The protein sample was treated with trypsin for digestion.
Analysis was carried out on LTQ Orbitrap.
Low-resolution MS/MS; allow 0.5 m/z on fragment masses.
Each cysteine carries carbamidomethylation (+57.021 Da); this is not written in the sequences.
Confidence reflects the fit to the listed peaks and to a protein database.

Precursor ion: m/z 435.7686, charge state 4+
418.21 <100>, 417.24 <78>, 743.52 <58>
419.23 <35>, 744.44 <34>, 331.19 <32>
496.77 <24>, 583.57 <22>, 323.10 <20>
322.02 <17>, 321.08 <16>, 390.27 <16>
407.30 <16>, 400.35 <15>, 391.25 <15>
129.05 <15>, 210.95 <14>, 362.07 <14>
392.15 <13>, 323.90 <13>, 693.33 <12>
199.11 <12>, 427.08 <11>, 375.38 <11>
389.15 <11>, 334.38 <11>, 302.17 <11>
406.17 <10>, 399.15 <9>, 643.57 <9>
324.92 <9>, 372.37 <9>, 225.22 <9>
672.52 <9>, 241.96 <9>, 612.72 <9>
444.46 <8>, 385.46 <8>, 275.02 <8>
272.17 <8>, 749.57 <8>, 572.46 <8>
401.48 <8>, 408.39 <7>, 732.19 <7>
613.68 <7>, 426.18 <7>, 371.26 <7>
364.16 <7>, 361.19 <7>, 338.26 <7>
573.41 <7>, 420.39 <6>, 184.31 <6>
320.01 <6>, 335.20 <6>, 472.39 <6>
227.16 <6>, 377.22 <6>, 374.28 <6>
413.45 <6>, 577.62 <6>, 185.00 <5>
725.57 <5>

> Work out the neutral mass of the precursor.
By the relation M = (m/z − 1.00728) × 4, M is 1739.045 Da.

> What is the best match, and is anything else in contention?
#1 KLISGIHPPPQKLPSK (prob. 99%)

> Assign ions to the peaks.
129.05: y1-H2O, 225.22: b2-NH3, 331.19: y3, 338.26: b3-NH3, 375.38: b7++, 426.18: y4-H2O, 444.46: y4, 472.39: b9++, 496.77: y9++, 572.46: y5, 693.33: y13++, 749.57: b7

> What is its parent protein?
PDZ domain-containing protein 8 (Pdzd8, B9EJ80), residues 538 to 553.

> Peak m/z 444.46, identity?
m/z 444.46 is identified as y4, representing the last 4 residues (LPSK), charge 1+.

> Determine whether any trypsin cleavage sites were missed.
Missed after K1 and K12; count 2.

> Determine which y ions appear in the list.
y3, y4, y5, y9 and y13.